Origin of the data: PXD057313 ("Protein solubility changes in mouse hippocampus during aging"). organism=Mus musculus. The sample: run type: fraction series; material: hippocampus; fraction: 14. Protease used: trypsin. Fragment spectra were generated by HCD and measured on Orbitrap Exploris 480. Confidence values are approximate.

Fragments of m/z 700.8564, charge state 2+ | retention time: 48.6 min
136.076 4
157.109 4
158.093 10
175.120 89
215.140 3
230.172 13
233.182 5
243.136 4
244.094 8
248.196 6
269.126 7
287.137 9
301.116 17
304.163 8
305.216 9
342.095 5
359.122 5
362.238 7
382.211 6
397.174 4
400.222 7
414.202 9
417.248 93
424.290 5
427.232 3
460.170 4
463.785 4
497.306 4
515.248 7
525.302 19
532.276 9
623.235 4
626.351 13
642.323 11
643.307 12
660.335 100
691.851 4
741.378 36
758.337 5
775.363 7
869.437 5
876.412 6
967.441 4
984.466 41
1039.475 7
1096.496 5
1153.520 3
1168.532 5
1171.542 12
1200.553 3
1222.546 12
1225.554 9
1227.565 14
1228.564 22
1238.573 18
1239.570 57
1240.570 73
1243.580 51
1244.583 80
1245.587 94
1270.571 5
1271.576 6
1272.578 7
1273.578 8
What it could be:
* [+304.2071]-GYTDQDLER (confidence 99%)
Modifications: a TMTpro tag on the N-terminus | Chemical formula: C53[13C]7H94N14[15N]2O22 | Calculated mass: 1399.6904 Da | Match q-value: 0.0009 | Protein: ATP-binding cassette sub-family D member 2 (Abcd2, Q61285) | Residues: 575-583 | Protein's organism: Mus musculus | Measured neutral mass: 1399.698 Da
Labelled peaks:
136.076 4 immonium Y
157.109 4 y1-H2O
158.093 10 y1-NH3
175.120 89 y1
215.140 3 internal LE-CO
230.172 13 n/a
233.182 5 n/a
243.136 4 internal LE
244.094 8 internal DQ
248.196 6 n/a
269.126 7 n/a
287.137 9 y2-NH3
301.116 17 n/a
304.163 8 y2
305.216 9 tag ion
342.095 5 n/a
359.122 5 internal DQD
362.238 7 b1
382.211 6 n/a
397.174 4 n/a
400.222 7 y3-NH3
414.202 9 n/a
417.248 93 y3
424.290 5 n/a
427.232 3 n/a
460.170 4 internal TDQD
463.785 4 n/a
497.306 4 a2
515.248 7 y4-NH3
525.302 19 b2
532.276 9 y4
623.235 4 n/a
626.351 13 b3
642.323 11 y5-H2O
643.307 12 y5-NH3
660.335 100 y5
691.851 4 precursor-H2O++
741.378 36 b4
758.337 5 y6-NH3
775.363 7 y6
869.437 5 b5
876.412 6 y7
967.441 4 b6-NH3
984.466 41 b6
1039.475 7 y8
1096.496 5 n/a
1153.520 3 n/a
1168.532 5 n/a
1171.542 12 n/a
1200.553 3 n/a
1222.546 12 n/a
1225.554 9 n/a
1227.565 14 n/a
1228.564 22 n/a
1238.573 18 n/a
1239.570 57 n/a
1240.570 73 n/a
1243.580 51 n/a
1244.583 80 n/a
1245.587 94 n/a
1270.571 5 n/a
1271.576 6 n/a
1272.578 7 n/a
1273.578 8 n/a